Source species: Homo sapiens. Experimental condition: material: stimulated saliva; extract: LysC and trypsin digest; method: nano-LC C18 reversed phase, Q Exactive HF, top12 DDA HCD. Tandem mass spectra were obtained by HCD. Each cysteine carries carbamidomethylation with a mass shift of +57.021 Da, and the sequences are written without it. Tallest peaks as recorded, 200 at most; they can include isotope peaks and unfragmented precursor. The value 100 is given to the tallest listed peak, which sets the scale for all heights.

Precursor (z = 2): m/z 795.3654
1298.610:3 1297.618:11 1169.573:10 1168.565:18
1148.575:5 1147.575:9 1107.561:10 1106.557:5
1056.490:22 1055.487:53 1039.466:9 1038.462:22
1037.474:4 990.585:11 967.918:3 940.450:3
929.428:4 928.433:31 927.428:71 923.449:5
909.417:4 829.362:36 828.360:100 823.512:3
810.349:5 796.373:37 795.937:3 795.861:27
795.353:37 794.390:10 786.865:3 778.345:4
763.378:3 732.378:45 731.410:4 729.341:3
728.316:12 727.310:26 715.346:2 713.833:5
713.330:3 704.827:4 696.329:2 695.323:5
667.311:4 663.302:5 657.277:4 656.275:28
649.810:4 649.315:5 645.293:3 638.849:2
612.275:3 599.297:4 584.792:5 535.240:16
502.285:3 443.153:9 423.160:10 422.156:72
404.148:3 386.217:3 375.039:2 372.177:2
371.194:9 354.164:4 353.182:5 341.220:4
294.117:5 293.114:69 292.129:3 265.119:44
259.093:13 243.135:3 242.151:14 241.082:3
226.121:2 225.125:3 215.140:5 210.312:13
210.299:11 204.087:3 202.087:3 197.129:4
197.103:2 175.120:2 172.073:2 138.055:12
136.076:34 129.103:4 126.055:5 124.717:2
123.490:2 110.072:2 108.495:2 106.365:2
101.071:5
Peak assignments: 101.071 = Imm-Q, 110.072 = Imm-H, 136.076 = Imm-Y, 215.140 = internal-EL-CO, 225.125 = internal-EL-H2O, 241.082 = internal-EE-H2O, 242.151 = internal-LQ, 243.135 = internal-EL, 259.093 = internal-EE, 265.119 = a2, 293.114 = b2, 294.117 = b2 isotope, 341.220 = internal-LQV, 353.182 = internal-ELQ-H2O, 354.164 = internal-EEL-H2O, 371.194 = internal-ELQ, 372.177 = internal-EEL, 386.217 = internal-TAGR, 404.148 = b3-H2O, 422.156 = b3, 423.160 = b3 isotope, 443.153 = y4, 535.240 = b4, 584.792 = y11²⁺, 645.293 = b5-H2O, 649.315 = y12²⁺, 656.275 = y6, 657.277 = y6 isotope, 663.302 = b5, 704.827 = y13-H2O²⁺, 713.833 = y13²⁺, 727.310 = y7, 728.316 = y7 isotope, 810.349 = y8-H2O, 828.360 = y8, 829.362 = y8 isotope, 909.417 = y9-H2O, 927.428 = y9, 928.433 = y9 isotope, 929.428 = y9 2nd isotope, 1037.474 = y10-H2O, 1038.462 = y10-NH3, 1039.466 = y10-NH3 isotope, 1055.487 = y10, 1056.490 = y10 isotope, 1147.575 = b10, 1148.575 = b10 isotope, 1168.565 = y11, 1169.573 = y11 isotope, 1297.618 = y12, 1298.610 = y12 isotope
Hits:
#1 YEELQVTAGRHGDD (0.99)
Modifications: none; Formula: C66H100N20O26; Calculated mass: 1588.7118 Da; Mass error: +2.8 ppm; Share of listed intensity explained: 72%